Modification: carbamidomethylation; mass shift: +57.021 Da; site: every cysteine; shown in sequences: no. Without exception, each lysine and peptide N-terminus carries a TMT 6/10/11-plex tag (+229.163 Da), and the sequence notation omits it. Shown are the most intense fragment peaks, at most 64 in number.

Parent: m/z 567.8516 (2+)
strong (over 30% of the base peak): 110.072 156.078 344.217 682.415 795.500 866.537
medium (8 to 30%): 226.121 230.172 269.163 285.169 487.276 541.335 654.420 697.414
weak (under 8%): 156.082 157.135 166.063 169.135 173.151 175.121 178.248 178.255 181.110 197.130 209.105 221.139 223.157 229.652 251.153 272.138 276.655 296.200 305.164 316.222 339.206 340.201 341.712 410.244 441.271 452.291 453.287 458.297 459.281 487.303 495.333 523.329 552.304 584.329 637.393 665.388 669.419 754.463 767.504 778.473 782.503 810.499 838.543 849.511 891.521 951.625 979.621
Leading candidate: NPQLLALH
Est. probability: 99%
PTMs: only the fixed ones
Molecular formula: C49[13C]4H88N13[15N]O13
Error: +11.2 ppm
Backbone bonds with an ion: 6 of 7
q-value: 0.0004
Species: Desulfitobacterium hafniense
Termini: one end was not made by the enzyme
Peak labels: 110.072 is Imm-H | 156.078 is y1 | 226.121 is internal PQ | 230.172 is whole tag | 251.153 is y2-H2O | 269.163 is y2 | 316.222 is a1 | 339.206 is y6-NH3 2+ | 340.201 is y3 | 344.217 is b1 | 441.271 is b2 | 452.291 is internal PQLL | 453.287 is y4 | 523.329 is internal PQLLA | 541.335 is a3 | 552.304 is b3-NH3 | 654.420 is a4 | 665.388 is b4-NH3 | 682.415 is b4 | 767.504 is a5 | 778.473 is b5-NH3 | 795.500 is b5 | 838.543 is a6 | 849.511 is b6-NH3 | 866.537 is b6 | 951.625 is a7 | 979.621 is b7

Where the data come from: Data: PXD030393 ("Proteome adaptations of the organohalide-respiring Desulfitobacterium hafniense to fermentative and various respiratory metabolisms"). This one is from Desulfitobacterium hafniense DCB-2. The sample: strain: DCB-2; material: cells; extract: OFF-Gel peptide fraction; fraction: 10. Proteolytic enzyme: trypsin. Spectra from Orbitrap Fusion Lumos, fragmentation method HCD.